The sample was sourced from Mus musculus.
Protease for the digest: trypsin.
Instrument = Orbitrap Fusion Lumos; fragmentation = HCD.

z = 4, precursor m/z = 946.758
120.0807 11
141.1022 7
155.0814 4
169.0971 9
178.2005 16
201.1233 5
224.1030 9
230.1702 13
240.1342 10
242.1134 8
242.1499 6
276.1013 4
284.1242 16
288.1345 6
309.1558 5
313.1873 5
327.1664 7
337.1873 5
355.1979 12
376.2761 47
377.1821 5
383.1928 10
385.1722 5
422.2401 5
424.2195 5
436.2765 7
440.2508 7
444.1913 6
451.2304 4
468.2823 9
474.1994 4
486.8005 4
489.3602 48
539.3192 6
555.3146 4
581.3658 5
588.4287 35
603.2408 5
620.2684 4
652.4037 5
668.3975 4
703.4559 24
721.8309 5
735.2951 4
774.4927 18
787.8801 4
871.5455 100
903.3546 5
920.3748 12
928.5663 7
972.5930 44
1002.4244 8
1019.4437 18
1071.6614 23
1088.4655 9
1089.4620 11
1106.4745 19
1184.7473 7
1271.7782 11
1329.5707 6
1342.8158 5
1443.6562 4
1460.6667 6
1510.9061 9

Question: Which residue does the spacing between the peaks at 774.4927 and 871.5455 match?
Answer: The gap comes to 97.0528. The residue that fits is proline (P), residue mass 97.0528.

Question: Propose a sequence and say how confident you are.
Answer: ASFANEDGQVSPGSLLLAGAIAGM[Oxidation]PAASLVTPADVIK[TMT6plex] (strong)

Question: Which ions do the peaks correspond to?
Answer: 376.2761 -> y_1, 489.3602 -> y_2, 588.4287 -> y_3, 703.4559 -> y_4, 774.4927 -> y_5, 871.5455 -> y_6, 436.2765 -> y_6++, 972.5930 -> y_7, 486.8005 -> y_7++, 1071.6614 -> y_8, 1184.7473 -> y_9, 1271.7782 -> y_10, 1342.8158 -> y_11, 1510.9061 -> y_13, 377.1821 -> b_4, 620.2684 -> b_6, 735.2951 -> b_7, 920.3748 -> b_9, 1019.4437 -> b_10, 1106.4745 -> b_11, 1460.6667 -> b_15, 288.1345 -> b_3-H2O, 474.1994 -> b_5-NH3, 603.2408 -> b_6-NH3, 903.3546 -> b_9-NH3, 1002.4244 -> b_10-NH3, 1088.4655 -> b_11-H2O, 1329.5707 -> b_14-H2O, 141.1022 -> internal-PA-CO, 155.0814 -> internal-PG, 169.0971 -> internal-PA, 201.1233 -> internal-SL, 224.1030 -> internal-SPG-H2O, 240.1342 -> internal-PAA, 242.1134 -> internal-SPG, 242.1499 -> internal-LAG, 276.1013 -> internal-AGM[Oxidation], 284.1242 -> internal-PAD, 313.1873 -> internal-LAGA, 327.1664 -> internal-PAAS, 355.1979 -> internal-PGSL, 383.1928 -> internal-PADV, 385.1722 -> internal-TPAD, 440.2508 -> internal-PAASL, 468.2823 -> internal-PGSLL, 539.3192 -> internal-PAASLV, 581.3658 -> internal-PGSLLL, 120.0807 -> F immonium, 230.1702 -> tag ion, 1089.4620 -> b_11-H2O M+1

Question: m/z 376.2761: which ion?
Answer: m/z 376.2761 is due to y_1, that is, the last residue (K), charge 1+.